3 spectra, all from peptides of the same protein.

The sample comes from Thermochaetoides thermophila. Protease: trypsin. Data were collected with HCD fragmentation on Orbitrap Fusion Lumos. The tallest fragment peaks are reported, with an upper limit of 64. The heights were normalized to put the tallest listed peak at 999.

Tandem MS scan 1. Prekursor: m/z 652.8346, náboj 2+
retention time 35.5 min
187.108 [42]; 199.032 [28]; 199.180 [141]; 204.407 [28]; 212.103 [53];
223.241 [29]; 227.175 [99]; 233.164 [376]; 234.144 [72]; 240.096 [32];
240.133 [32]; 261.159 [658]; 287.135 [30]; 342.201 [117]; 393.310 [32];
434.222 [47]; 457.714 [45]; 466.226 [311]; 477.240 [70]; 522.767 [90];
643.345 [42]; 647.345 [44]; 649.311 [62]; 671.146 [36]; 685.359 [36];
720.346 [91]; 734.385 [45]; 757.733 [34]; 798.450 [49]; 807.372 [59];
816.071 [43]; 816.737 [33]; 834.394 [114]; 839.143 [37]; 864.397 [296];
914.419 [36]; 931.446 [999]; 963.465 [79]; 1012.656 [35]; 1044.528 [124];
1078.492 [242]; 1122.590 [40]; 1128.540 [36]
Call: ILDVGC(+57.02)GLGGTSR - high, 99%
Annotation:
- 199.18: a2
- 227.18: b2
- 342.20: b3
- 477.24: y5
- 647.35: y7
- 807.37: y8
- 864.40: y9
- 963.47: y10
- 1078.49: y11

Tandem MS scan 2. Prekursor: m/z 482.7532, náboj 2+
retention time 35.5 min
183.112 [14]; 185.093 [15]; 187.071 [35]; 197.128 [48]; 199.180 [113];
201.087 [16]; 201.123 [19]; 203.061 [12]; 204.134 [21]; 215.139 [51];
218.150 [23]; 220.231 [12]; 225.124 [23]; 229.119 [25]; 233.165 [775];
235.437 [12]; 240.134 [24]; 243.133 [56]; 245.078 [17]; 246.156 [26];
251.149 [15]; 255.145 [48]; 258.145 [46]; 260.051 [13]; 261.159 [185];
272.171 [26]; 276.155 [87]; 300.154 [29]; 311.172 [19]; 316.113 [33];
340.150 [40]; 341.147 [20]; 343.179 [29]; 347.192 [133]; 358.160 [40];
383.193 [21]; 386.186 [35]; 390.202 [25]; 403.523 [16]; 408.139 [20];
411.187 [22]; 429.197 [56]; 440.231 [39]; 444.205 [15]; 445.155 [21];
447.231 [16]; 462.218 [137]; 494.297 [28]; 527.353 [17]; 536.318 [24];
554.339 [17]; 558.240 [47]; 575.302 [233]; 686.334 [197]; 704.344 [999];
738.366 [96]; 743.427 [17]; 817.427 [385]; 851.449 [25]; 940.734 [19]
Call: FLELDAEK - high, 99%
Annotation:
- 187.07: DA internal
- 201.09: AE internal
- 201.12: LD-CO internal
- 215.14: LE-CO internal
- 225.12: LE-H2O internal
- 229.12: LD internal
- 233.17: a2
- 243.13: LE internal
- 258.15: y2-H2O
- 261.16: b2
- 276.16: y2
- 300.15: LDA internal
- 316.11: DAE internal
- 340.15: ELD-H2O internal
- 347.19: y3
- 358.16: ELD internal
- 390.20: b3
- 429.20: ELDA internal
- 444.21: y4-H2O
- 462.22: y4
- 575.30: y5
- 686.33: y6-H2O
- 704.34: y6
- 817.43: y7

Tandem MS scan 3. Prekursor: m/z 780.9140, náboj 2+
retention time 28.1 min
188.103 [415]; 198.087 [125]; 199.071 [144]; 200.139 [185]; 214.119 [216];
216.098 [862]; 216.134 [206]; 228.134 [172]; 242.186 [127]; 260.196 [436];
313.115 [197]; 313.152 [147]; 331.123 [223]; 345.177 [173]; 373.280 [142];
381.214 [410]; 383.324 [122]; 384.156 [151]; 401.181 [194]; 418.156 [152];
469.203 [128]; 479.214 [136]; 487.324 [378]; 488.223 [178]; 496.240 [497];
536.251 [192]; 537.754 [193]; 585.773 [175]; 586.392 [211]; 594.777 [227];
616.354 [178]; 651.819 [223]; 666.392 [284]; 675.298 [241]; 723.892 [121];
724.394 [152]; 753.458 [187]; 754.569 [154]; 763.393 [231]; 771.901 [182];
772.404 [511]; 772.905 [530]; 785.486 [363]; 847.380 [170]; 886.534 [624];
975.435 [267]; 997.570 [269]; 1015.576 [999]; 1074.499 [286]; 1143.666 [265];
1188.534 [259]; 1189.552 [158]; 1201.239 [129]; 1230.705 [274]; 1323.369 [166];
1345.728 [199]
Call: NTDSKETAQVNLIK - high, 99%
Annotation:
- 188.10: a2
- 198.09: b2-H2O
- 199.07: b2-NH3
- 200.14: QV-CO internal
- 214.12: VN internal
- 216.10: b2
- 216.13: SK internal
- 228.13: QV internal
- 242.19: y2-H2O
- 260.20: y2
- 313.12: b3-H2O
- 331.12: b3
- 345.18: SKE internal
- 373.28: y3
- 418.16: b4
- 479.21: b9-H2O(2+)
- 487.32: y4
- 488.22: b9(2+)
- 537.75: b10(2+)
- 585.77: b11-H2O(2+)
- 586.39: y5
- 594.78: b11(2+)
- 675.30: b6
- 723.89: y13(2+)
- 724.39: y13(2+) 13C
- 771.90: p-H2O(2+)
- 772.40: p-NH3(2+)
- 772.91: p-NH3(2+) 13C
- 785.49: y7
- 847.38: b8
- 886.53: y8
- 975.44: b9
- 997.57: y9-H2O
- 1015.58: y9
- 1074.50: b10
- 1143.67: y10
- 1188.53: b11
- 1230.71: y11
- 1345.73: y12

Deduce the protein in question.
Methyltransferase type 11 domain-containing protein (CTHT_0062290, G0SE37, Chaetomium thermophilum).

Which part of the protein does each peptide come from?
NTDSKETAQVNLIK (67-80), ILDVGCGLGGTSR (112-124), FLELDAEK (198-205).

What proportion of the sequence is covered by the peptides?
9% coverage, from 35 of 375 residues.